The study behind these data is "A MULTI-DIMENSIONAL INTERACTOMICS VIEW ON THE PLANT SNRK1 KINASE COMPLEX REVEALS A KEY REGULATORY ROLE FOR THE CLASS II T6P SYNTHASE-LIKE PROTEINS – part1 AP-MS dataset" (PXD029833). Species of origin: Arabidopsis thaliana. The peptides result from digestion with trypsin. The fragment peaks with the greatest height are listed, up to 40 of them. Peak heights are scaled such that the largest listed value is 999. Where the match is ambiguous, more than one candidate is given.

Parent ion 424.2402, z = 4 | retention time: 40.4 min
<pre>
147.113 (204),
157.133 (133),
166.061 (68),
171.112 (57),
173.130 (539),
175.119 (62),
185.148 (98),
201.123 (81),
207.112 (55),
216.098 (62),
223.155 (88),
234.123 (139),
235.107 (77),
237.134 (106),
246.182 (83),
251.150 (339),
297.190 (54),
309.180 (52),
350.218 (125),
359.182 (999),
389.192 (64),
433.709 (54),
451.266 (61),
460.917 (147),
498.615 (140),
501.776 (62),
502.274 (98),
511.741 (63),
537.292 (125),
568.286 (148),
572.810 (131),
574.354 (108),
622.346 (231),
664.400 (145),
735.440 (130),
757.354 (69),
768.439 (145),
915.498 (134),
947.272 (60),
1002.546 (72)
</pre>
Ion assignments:
147.113 → y1
171.112 → internal-VA
173.130 → a2
201.123 → b2
207.112 → internal-SF-CO
216.098 → internal-SQ
223.155 → internal-LH-CO
235.107 → internal-SF
237.134 → internal-HV
246.182 → y2
251.150 → internal-LH
350.218 → internal-LHV
451.266 → b4
460.917 → y13+++
498.615 → y14+++
501.776 → y9++
537.292 → y10++
572.810 → y11++
574.354 → y5
622.346 → y12++
768.439 → y7
915.498 → y8
1002.546 → y9
Top candidate: SLLHVAASFGHSQIVK
How sure: confident, 99%
Error: +0.3 ppm; Share of listed intensity explained: 57%; Backbone bonds with an ion: 11 of 15; Species: Arabidopsis thaliana